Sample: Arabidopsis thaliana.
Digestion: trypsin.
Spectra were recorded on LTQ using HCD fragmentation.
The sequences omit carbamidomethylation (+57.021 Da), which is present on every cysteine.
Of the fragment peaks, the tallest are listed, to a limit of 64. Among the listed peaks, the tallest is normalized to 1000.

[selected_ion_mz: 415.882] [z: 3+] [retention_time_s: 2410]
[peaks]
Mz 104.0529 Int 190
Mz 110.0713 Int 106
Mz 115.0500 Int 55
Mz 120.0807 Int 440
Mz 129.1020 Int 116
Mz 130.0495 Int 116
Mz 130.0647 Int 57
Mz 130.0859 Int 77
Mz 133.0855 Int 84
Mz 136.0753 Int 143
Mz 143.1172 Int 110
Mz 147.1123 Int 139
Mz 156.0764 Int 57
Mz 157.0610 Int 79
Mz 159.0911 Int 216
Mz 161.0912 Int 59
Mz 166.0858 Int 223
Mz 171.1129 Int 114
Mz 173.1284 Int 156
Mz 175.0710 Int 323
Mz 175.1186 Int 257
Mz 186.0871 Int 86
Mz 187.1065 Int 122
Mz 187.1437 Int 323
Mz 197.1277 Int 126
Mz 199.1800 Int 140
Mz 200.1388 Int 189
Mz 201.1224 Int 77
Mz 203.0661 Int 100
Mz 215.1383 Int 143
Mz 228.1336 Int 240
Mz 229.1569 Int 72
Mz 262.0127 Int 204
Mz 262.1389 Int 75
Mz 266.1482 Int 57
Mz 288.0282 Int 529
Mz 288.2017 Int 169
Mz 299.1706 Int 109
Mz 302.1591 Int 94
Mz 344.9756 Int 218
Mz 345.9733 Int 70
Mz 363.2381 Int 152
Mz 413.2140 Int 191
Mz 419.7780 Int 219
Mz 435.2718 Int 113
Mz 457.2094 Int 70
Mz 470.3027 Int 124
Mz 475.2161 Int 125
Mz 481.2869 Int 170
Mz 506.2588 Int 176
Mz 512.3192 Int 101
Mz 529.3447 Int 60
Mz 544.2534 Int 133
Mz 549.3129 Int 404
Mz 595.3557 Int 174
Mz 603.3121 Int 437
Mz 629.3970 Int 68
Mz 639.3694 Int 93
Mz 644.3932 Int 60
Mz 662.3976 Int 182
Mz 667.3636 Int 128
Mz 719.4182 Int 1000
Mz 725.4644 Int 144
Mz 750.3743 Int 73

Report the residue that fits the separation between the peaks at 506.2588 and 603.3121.
gap=97.0533; residue=proline (P); residue mass=97.0528

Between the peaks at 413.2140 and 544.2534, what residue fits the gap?
That is a gap of 131.0394, so it matches methionine (M) (residue mass 131.0405).

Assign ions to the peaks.
mz,ion
147.1123,y1
262.1389,y2
506.2588,y4
603.3121,y5
302.1591,y5^2
228.1336,b2
299.1706,b3
413.2140,b4
544.2534,b5
129.1020,y1-18
130.0859,y1-17
200.1388,a2
457.2094,PPFD internal
104.0529,imm. M
120.0807,imm. F

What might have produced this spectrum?
  NIANMVPPFDK: very high

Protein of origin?
Beta carbonic anhydrase 1, chloroplastic (BCA1, P27140), residues 190 to 200; it is shared, with other genes numbering 8.

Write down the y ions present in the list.
y1, y2, y4 and y5.